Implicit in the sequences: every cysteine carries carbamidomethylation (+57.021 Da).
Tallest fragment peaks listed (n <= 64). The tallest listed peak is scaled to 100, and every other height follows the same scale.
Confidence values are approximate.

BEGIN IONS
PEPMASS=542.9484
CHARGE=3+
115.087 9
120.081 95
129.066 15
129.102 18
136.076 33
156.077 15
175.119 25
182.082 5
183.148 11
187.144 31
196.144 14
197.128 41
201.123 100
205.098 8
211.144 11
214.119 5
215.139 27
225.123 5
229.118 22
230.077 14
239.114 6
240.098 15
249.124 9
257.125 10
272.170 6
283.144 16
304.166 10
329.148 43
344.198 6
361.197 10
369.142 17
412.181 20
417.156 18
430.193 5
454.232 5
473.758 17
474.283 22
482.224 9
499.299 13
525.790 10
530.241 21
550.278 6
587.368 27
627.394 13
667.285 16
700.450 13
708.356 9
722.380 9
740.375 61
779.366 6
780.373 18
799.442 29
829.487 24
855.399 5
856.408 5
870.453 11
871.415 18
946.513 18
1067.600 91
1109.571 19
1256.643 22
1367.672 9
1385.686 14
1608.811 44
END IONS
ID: QIEFYFGDKNLPR
Confidence: 0.99
Modified residues: none | Formula: C76H111N19O21 | Monoisotopic mass: 1625.8202 Da | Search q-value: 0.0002 | From protein: Uncharacterized protein (NEMVEDRAFT_v1g236578, A7RRT7) | Location: 26-38 | Taxon: Nematostella vectensis | Observed mass: 1625.823 Da | Order not shown by the fragments: Q1-I2, G7-D8, N10-L11
Explained peaks: 120.081 is imm F | 136.076 is imm Y | 175.119 is y1 | 225.123 is b2-NH3 | 272.170 is y2 | 473.758 is y8²⁺ | 499.299 is y4 | 627.394 is y5 | 799.442 is y7 | 946.513 is y8 | 1109.571 is y9 | 1256.643 is y10 | 1367.672 is y11-H2O | 1385.686 is y11

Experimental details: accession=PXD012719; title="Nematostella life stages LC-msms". The sample was sourced from Nematostella vectensis. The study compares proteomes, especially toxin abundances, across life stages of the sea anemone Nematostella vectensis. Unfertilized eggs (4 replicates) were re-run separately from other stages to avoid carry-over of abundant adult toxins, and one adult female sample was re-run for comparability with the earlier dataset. Proteolysis was carried out with trypsin. Spectra were acquired on Q Exactive. Charge deconvolution was applied to those fragments whose charge was readable.